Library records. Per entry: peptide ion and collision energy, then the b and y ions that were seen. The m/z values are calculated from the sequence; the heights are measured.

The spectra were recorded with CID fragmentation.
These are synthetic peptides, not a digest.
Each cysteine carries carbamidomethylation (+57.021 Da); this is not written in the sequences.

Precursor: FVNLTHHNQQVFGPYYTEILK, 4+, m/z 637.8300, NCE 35
187.144|1 "y3 2+"
247.144|1 "b2"
260.197|1 "y2"
302.189|1 "y5 2+"
321.831|1 "b8 3+"
356.692|1 "b6 2+"
361.187|1 "b3"
373.281|1 "y3"
383.721|6 "y6 2+"
407.204|1 "b10 3+"
425.222|1 "b7 2+"
440.227|2 "b11 3+"
465.253|1 "y7 2+"
474.271|1 "b4"
482.243|1 "b8 2+"
489.249|1 "b12 3+"
502.324|5 "y4"
508.257|11 "b13 3+"
513.779|20 "y8 2+"
540.607|9 "b14 3+"
542.290|11 "y9 2+"
546.273|1 "b9 2+"
594.962|4 "b15 3+"
603.371|19 "y5"
610.302|6 "b10 2+"
612.981|4 "y15 3+"
615.824|6 "y10 2+"
649.316|2 "b16 3+"
658.667|1 "y16 3+"
659.836|12 "b11 2+"
665.358|1 "y11 2+"
682.999|3 "b17 3+"
692.350|1 "y17 3+"
712.378|1 "b6"
726.013|2 "b18 3+"
729.387|1 "y12 2+"
733.370|30 "b12 2+"
761.881|100 "b13 2+"
763.708|9 "b19 3+"
766.435|24 "y6"
810.408|4 "b14 2+"
850.438|2 "y14 2+"
891.939|42 "b15 2+"
929.498|7 "y7"
963.480|1 "b8"
973.471|6 "b16 2+"
987.497|1 "y16 2+"
1023.995|1 "b17 2+"
1026.551|1 "y8"
1083.572|3 "y9"
1088.516|3 "b18 2+"
1091.538|1 "b9"
1145.058|1 "b19 2+"
1230.641|1 "y10"
1465.734|1 "b12"

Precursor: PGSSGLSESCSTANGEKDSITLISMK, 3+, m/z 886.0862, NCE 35
278.153|2 "y2"
296.180|1 "y5 2+"
329.146|3 "b4"
346.704|1 "y6 2+"
365.185|14 "y3"
386.167|3 "b5"
403.246|1 "y7 2+"
446.762|2 "y8 2+"
478.269|10 "y4"
499.251|10 "b6"
504.276|1 "y9 2+"
568.323|10 "y10 2+"
586.283|4 "b7"
591.353|6 "y5"
661.355|6 "y12 2+"
692.401|11 "y6"
715.326|15 "b8"
718.377|8 "y13 2+"
753.895|13 "y14 2+"
802.358|7 "b9"
804.419|11 "y15 2+"
805.485|13 "y7"
847.935|14 "y16 2+"
892.517|9 "y8"
926.387|6 "b19 2+"
927.950|8 "y17 2+"
962.388|8 "b10"
971.466|46 "y18 2+"
982.929|5 "b20 2+"
1007.544|29 "y9"
1035.988|37 "y19 2+"
1049.420|5 "b11"
1079.504|100 "y20 2+"
1089.995|6 "b22 2+"
1135.639|24 "y10"
1136.046|24 "y21 2+"
1190.053|5 "b24 2+"
1208.073|12 "y23 2+"
1221.505|8 "b13"
1255.573|6 "b25 2+"
1264.682|4 "y11"
1321.703|9 "y12"
1335.548|4 "b14"
1392.570|1 "b15"
1435.746|4 "y13"
1506.783|3 "y14"
1521.612|5 "b16"
1607.831|2 "y15"
1964.850|1 "b20"

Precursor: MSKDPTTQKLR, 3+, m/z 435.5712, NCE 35
174.091|1 "b3 2+"
175.119|24 "y1"
219.080|53 "b2"
280.131|2 "b5 2+"
288.203|9 "y2"
323.206|59 "y5 2+"
330.655|25 "b6 2+"
347.175|81 "b3"
381.179|3 "b7 2+"
416.298|22 "y3"
422.256|9 "y7 2+"
445.208|4 "b8 2+"
462.202|2 "b4"
479.769|100 "y8 2+"
509.255|4 "b9 2+"
543.817|4 "y9 2+"
559.254|8 "b5"
565.797|5 "b10 2+"
587.333|4 "y10 2+"
645.404|21 "y5"
660.302|27 "b6"
889.408|1 "b8"
958.532|1 "y8"